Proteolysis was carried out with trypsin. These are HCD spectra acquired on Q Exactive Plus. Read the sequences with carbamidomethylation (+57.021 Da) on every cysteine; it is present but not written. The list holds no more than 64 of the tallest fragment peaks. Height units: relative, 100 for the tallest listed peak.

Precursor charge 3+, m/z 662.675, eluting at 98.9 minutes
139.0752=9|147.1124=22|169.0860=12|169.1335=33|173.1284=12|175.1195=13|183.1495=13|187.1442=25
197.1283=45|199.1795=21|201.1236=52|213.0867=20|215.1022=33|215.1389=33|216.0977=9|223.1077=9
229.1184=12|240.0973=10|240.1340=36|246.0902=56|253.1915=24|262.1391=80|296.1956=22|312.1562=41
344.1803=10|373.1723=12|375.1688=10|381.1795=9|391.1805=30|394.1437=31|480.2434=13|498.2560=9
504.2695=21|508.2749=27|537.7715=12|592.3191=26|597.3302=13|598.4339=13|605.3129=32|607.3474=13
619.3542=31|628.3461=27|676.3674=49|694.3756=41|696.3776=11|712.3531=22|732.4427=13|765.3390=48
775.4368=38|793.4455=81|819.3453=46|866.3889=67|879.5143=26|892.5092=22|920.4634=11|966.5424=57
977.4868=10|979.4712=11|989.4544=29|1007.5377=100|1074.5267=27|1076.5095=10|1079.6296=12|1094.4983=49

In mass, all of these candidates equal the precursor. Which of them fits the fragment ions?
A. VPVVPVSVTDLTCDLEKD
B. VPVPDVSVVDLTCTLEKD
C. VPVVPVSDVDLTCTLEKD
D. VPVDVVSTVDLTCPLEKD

B = VPVPDVSVVDLTCTLEKD.

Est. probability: 99%
Ion assignments: y2 at 262.1391, y3 at 391.1805, y4 at 504.2695, y5 at 605.3129, y6 at 765.3390, y7 at 866.3889, y8 at 979.4712, y9 at 1094.4983, b2 at 197.1283, b3 at 296.1956, b5 at 508.2749, b6 at 607.3474, b7 at 694.3756, b8 at 793.4455, b9 at 892.5092, b10 at 1007.5377, y3-H2O at 373.1723, b7-H2O at 676.3674, b8-H2O at 775.4368, a2 at 169.1335, internal-LT-CO at 187.1442, internal-DL-CO at 201.1236, internal-PD at 213.0867, internal-DV at 215.1022, internal-LT at 215.1389, internal-DL at 229.1184, internal-VPD at 312.1562, internal-TLE at 344.1803, internal-LTC at 375.1688, internal-PDVSV at 498.2560